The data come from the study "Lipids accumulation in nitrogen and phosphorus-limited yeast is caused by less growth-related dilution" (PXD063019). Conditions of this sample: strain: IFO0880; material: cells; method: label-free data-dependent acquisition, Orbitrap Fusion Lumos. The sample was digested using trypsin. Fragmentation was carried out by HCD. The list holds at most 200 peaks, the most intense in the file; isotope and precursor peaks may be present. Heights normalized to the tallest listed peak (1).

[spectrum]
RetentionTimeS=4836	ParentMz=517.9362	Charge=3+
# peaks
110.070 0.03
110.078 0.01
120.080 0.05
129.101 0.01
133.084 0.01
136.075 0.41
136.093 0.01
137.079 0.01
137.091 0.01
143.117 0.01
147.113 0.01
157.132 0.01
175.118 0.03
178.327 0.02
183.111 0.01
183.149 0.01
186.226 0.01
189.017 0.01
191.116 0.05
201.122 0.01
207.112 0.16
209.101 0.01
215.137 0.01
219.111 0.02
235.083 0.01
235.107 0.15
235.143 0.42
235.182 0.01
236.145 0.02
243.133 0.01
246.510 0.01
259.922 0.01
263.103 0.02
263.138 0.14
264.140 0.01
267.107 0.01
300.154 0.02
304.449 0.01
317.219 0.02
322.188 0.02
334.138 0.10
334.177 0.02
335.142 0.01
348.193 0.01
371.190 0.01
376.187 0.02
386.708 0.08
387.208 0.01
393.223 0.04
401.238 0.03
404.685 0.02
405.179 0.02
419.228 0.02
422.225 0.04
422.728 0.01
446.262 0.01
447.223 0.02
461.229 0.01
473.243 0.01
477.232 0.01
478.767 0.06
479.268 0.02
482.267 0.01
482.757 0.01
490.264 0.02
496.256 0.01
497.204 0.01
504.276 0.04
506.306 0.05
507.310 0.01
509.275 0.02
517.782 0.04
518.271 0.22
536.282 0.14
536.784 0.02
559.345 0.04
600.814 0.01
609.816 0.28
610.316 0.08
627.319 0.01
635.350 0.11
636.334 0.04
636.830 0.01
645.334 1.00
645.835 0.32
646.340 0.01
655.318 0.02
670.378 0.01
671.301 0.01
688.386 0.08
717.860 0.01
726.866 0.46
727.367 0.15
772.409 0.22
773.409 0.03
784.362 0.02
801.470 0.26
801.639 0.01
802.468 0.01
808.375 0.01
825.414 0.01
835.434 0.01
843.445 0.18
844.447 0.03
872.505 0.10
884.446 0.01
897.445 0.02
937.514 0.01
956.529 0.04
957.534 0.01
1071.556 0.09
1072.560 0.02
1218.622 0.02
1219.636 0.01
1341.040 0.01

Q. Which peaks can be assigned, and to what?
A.
175.118 → y_1 +R
322.188 → y_2 +F
393.223 → y_3 +A
506.306 → y_4 +L
635.350 → y_5 +Q[Deamidated]
772.409 → y_6 +H
386.708 → y_6^2
843.445 → y_7 +A
422.225 → y_7^2
956.529 → y_8 +L
478.767 → y_8^2
1071.556 → y_9 +D
536.282 → y_9^2
1218.622 → y_10 +F
609.816 → y_10^2
645.334 → y_11^2 +A
726.866 → y_12^2 +Y
263.138 → b_2 +VY
334.177 → b_3 +A
600.814 → y_10-H2O^2
636.334 → y_11-H2O^2
717.860 → y_12-H2O^2
235.143 → a_2
191.116 → int. AF-CO
207.112 → int. YA-CO
209.101 → int. AH
215.137 → int. Q[Deamidated]L-CO
219.111 → int. AF
235.107 → int. YA
243.133 → int. Q[Deamidated]L
263.103 → int. FD
267.107 → int. HQ[Deamidated]
300.154 → int. DLA
334.138 → int. AFD
376.187 → int. FDL
447.223 → int. AFDL
497.204 → int. YAFD
110.070 → imm(H)
120.080 → imm(F)
136.075 → imm(Y)
137.079 → imm(Y) M+1
236.145 → a_2 M+1
264.140 → b_2 M+1
335.142 → int. AFD M+1
387.208 → y_6^2 M+1
422.728 → y_7^2 M+1
479.268 → y_8^2 M+1
507.310 → y_4 M+1
536.784 → y_9^2 M+1
610.316 → y_10^2 M+1
636.830 → y_11-H2O^2 M+1
645.835 → y_11^2 M+1
646.340 → y_11^2 M+2
727.367 → y_12^2 M+1
773.409 → y_6 M+1
844.447 → y_7 M+1
957.534 → y_8 M+1
1072.560 → y_9 M+1
1219.636 → y_10 M+1

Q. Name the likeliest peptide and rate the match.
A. VYAFDLAHQ[Deamidated]LAFR (very strong)